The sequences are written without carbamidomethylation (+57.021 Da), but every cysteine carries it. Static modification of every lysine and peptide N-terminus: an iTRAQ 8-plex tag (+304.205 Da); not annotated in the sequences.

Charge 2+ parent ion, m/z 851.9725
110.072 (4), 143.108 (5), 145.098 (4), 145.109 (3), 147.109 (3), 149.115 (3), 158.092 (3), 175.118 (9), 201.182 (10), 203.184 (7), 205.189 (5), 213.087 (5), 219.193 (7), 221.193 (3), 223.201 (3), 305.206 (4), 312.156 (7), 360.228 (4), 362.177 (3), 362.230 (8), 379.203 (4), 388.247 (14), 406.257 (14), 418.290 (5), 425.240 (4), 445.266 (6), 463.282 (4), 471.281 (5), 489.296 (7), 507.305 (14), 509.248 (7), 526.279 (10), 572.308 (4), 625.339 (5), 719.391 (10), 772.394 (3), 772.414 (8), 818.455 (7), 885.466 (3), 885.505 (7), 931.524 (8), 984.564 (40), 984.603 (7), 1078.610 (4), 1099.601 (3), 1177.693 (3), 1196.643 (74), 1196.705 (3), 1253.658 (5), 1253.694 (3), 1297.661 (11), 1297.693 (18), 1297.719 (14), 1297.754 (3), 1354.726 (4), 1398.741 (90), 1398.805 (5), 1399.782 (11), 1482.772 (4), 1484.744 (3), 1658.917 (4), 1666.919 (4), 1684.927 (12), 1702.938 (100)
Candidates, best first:
#1 TTPDVIFVFGFR | very high, 99%
Molecular formula: C75[13C]7H123N18[15N]O20 | Matched intensity: 56% | Backbone bonds with an ion: 10 of 11 | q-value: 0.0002 | Order taken from the database: G10-F11
Matched peaks:
1702.94 p
1196.64 y10
984.56 y8
1297.69 y11
406.26 b1
507.31 b2
719.39 b4
526.28 y4
175.12 y1
931.52 b6
772.41 y6
489.30 b2-H2O
818.46 b5
312.16 internal PDV
509.25 y4-NH3
885.51 y7
625.34 y5
572.31 internal PDVIF
1078.61 b7
360.23 internal VIF
379.20 y3
425.24 internal PDVI
1099.60 y9
1177.69 b8
158.09 y1-NH3
362.18 y3-NH3

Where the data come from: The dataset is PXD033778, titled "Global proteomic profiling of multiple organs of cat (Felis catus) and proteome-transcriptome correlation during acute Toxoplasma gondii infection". Species: Felis catus. The sample: time: 7 days post-infection. Digestion: trypsin. Mass spectrometer used: TripleTOF 5600.